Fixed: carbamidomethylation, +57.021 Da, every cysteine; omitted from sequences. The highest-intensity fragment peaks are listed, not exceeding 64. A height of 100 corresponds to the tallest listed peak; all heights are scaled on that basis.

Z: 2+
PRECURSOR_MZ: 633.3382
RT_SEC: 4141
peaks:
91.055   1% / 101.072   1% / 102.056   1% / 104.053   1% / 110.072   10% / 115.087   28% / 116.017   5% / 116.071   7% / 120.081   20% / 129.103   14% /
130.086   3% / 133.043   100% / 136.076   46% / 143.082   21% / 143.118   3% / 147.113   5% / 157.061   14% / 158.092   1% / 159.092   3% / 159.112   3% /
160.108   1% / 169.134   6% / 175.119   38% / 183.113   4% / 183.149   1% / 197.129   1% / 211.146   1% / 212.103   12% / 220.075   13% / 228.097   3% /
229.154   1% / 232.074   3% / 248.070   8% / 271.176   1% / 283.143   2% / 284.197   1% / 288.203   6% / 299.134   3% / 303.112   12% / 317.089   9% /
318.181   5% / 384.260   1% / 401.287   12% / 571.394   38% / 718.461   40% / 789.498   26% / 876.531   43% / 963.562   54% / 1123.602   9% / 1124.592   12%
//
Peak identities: 175.119 (y1); 288.203 (y2); 401.287 (y3); 571.394 (y5); 718.461 (y6); 789.498 (y7); 876.531 (y8); 963.562 (y9); 1123.602 (y10); 143.082 (b2); 303.112 (b3); 158.092 (y1-NH3); 271.176 (y2-NH3); 384.260 (y3-NH3); 115.087 (a2); 220.075 (internal-CS-CO); 232.074 (internal-AC); 248.070 (internal-CS); 284.197 (internal-GLL); 318.181 (internal-FGL); 120.081 (immonium F); 133.043 (immonium C(cam))
Proposed sequence: AACSSAFGLLLR (99%)
Mods: only the fixed ones
Calculated mass: 1264.6598 Da
Error: +1.6 ppm
Share of listed intensity explained: 73%
Bond coverage: 9 of 11
Precursor neutral mass: 1264.662 Da
Residues whose order the peaks leave open: G8-L9

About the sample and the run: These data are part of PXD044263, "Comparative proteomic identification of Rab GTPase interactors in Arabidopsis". Source species: Arabidopsis thaliana. The study sought candidate interactors of post-Golgi Rab GTPases in Arabidopsis roots. GFP-tagged RAB-A5c, RAB-A2a and RAB-G3f were pulled down with anti-GFP beads from crosslinked microsomes, with untagged wild-type Col-0 plants as control, about three replicates per line. Interactor lists were ranked by comparing the proteomes. Conditions of this sample: strain: Col-0; material: roots; treatment: naphthyl acetic acid; dose: 5 µM; time: 3 days after treatment (17 days growth); medium: 0.3x Murashige and Skoog, 1% sucrose, liquid; extract: anti-GFP co-immunoprecipitation of crosslinked microsomes. The proteins had been digested by trypsin. The mass spectrometer used for acquisition was Q Exactive.